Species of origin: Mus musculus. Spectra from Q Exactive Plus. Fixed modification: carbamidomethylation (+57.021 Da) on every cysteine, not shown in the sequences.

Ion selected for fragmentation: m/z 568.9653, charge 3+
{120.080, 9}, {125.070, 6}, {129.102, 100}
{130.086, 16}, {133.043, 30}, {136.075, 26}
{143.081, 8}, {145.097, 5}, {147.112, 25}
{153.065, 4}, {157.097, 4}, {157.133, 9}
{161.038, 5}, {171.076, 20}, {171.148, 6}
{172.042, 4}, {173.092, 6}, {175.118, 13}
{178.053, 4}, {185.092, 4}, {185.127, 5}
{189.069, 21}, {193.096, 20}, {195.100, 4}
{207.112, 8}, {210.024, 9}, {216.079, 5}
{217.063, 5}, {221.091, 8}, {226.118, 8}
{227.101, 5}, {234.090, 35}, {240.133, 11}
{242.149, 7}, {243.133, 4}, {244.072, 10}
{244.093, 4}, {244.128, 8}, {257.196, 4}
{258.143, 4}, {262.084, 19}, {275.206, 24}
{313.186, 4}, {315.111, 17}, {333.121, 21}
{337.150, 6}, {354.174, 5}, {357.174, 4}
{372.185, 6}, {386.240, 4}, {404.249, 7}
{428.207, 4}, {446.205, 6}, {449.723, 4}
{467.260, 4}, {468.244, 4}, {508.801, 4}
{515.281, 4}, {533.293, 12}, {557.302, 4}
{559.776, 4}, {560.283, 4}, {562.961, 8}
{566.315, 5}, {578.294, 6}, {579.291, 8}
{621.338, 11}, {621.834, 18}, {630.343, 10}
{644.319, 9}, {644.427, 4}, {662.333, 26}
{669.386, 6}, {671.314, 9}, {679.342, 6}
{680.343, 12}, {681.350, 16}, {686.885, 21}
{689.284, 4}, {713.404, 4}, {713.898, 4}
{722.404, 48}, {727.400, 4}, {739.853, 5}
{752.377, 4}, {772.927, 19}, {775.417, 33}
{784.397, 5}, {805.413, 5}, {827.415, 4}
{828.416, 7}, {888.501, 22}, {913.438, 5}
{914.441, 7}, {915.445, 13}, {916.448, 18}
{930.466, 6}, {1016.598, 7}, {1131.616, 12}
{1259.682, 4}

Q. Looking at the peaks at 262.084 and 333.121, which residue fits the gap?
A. A gap of 71.037 fits alanine (A), residue mass 71.037.

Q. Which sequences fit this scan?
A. CTALQDKLLEEEKK
Certainty: 99%

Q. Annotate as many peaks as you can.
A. 129.10 = y1-H2O; 130.09 = y1-NH3; 133.04 = a1; 145.10 = internal TA-CO; 147.11 = y1; 157.13 = internal AL-CO; 173.09 = internal TA; 185.13 = internal AL; 234.09 = a2; 242.15 = internal LQ; 243.13 = internal LE; 244.07 = b2-H2O; 244.09 = internal QD; 244.13 = internal DK; 257.20 = y2-H2O; 258.14 = y4-H2O++; 262.08 = b2; 275.21 = y2; 313.19 = internal ALQ; 315.11 = b3-H2O; 333.12 = b3; 357.17 = internal LQD; 372.19 = internal QDK; 386.24 = y3-H2O; 404.25 = y3; 428.21 = internal ALQD; 446.21 = b4; 508.80 = y8++; 515.28 = y4-H2O; 533.29 = y4; 562.96 = precursor-H2O+++; 566.32 = y9++; 621.34 = y10-H2O++; 621.83 = y10-NH3++; 630.34 = y10++; 644.32 = y5-H2O; 662.33 = y5; 686.89 = y11++; 689.28 = b6; 713.40 = y12-H2O++; 713.90 = y12-H2O++ iso1; 722.40 = y12++; 772.93 = y13++; 775.42 = y6; 888.50 = y7; 913.44 = b8-NH3; 930.47 = b8; 1016.60 = y8; 1131.62 = y9; 1259.68 = y10

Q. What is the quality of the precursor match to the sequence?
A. The error is -1.4 ppm relative to the theoretical m/z of 568.9661.

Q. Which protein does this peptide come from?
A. THO complex subunit 2 (Thoc2, B1AZI6), residues 931 to 944.